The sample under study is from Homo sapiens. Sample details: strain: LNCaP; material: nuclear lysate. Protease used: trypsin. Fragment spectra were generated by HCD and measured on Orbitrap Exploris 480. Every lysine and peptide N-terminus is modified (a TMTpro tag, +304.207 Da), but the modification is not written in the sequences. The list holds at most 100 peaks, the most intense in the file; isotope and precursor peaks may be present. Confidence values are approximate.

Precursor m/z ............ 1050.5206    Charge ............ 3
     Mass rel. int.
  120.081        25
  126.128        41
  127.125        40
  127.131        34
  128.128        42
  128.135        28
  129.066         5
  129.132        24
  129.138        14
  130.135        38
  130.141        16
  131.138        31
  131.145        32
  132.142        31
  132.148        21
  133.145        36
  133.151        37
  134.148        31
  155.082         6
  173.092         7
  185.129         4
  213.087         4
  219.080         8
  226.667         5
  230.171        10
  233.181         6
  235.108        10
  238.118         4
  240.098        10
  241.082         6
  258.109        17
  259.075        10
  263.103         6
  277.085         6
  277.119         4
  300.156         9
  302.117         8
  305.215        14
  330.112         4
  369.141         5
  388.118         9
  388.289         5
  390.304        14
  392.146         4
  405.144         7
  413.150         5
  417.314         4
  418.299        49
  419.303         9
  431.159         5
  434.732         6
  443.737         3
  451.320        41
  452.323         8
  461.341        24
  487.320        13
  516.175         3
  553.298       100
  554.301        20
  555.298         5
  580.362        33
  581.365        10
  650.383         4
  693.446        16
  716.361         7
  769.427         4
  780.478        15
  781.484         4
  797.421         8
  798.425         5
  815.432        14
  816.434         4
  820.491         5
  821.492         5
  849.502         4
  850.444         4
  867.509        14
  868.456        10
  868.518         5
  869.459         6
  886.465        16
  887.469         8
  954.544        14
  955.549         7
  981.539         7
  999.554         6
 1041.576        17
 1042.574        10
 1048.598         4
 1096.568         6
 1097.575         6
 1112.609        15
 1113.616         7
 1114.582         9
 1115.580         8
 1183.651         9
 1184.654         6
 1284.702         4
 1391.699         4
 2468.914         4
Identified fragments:
451.320 y(1) +K
580.362 y(2) +E
693.446 y(3) +L
780.478 y(4) +S
867.509 y(5) +S
954.544 y(6) +S
1041.576 y(7) +S
1112.609 y(8) +A
1183.651 y(9) +A
1284.702 y(10) +T
418.299 b(1) +L
553.298 b(2) +C(+31.99)
716.361 b(3) +Y
815.432 b(4) +V
886.465 b(5) +A
999.554 b(6) +L
1114.582 b(7) +D
849.502 y(5)-18
797.421 b(4)-18
868.456 b(5)-18
981.539 b(6)-18
1096.568 b(7)-18
390.304 a(1)
155.082 internal AT-18
173.092 internal AT
185.129 internal AL
219.080 internal M(+15.99)A
235.108 internal DF-28
240.098 internal EQ-18
258.109 internal EQ
259.075 internal EM(+15.99)-18
263.103 internal DF
277.085 internal EM(+15.99)
277.119 internal FE
300.156 internal ALD
392.146 internal DFE
405.144 internal QEM(+15.99)
120.081 imm F
305.215 whole tag
126.128 reporter
127.125 reporter
127.131 reporter
128.128 reporter
128.135 reporter
129.132 reporter
129.138 reporter
130.135 reporter
130.141 reporter
131.138 reporter
131.145 reporter
132.142 reporter
132.148 reporter
133.145 reporter
133.151 reporter
134.148 reporter
419.303 b(1) M+1
452.323 y(1) M+1
554.301 b(2) M+1
581.365 y(2) M+1
781.484 y(4) M+1
798.425 b(4)-18 M+1
816.434 b(4) M+1
868.518 y(5) M+1
869.459 b(5)-18 M+1
887.469 b(5) M+1
955.549 y(6) M+1
1042.574 y(7) M+1
1097.575 b(7)-18 M+1
1113.616 y(8) M+1
1115.580 b(7) M+1
1184.654 y(9) M+1
What it could be:
  LC(+31.99)YVALDFEQEM(+15.99)ATAASSSSLEK, 90%
PTMs: dioxidation on C2 and oxidation on M12
Precursor mass error: -1.3 ppm
Residues whose order the peaks leave open: F8-A13